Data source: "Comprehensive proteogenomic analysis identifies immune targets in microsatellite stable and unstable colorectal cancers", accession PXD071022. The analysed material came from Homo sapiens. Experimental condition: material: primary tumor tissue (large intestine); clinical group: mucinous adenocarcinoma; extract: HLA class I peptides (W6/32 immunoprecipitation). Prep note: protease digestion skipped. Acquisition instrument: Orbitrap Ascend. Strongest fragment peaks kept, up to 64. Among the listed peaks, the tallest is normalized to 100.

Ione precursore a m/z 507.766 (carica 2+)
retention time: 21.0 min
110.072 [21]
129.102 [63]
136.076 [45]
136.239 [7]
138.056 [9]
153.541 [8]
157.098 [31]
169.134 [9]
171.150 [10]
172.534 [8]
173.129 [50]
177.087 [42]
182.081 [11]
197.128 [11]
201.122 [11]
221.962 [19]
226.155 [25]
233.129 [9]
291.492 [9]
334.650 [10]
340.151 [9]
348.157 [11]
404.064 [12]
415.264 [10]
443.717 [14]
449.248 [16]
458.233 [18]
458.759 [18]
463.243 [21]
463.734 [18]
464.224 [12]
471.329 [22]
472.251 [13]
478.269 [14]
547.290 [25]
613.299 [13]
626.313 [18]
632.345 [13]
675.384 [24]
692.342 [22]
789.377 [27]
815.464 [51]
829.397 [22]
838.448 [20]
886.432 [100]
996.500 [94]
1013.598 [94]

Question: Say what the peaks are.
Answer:
177.087 → y2 +SA
340.151 → y3 +Y
626.313 → y6 +SAK
789.377 → y7 +Y
886.432 → y8 +P
443.717 → y8++
226.155 → b2 +KP
547.290 → b5 +YSA
675.384 → b6 +K
838.448 → b7 +Y
463.243 → b8++ +S
348.157 → internal-PYS
136.076 → immonium Y

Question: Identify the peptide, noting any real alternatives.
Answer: KPYSAKYSA (confidence 99%)

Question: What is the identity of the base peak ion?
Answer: For m/z 886.432, the assignment is y8: the last 8 residues (PYSAKYSA), charge 1+.

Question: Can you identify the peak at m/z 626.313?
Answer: Assignment for m/z 626.313: y6, i.e. the last 6 residues (SAKYSA), charge 1+.

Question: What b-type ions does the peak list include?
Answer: b2, b5, b6, b7 and b8.

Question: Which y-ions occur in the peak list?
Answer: y2, y3, y6, y7 and y8.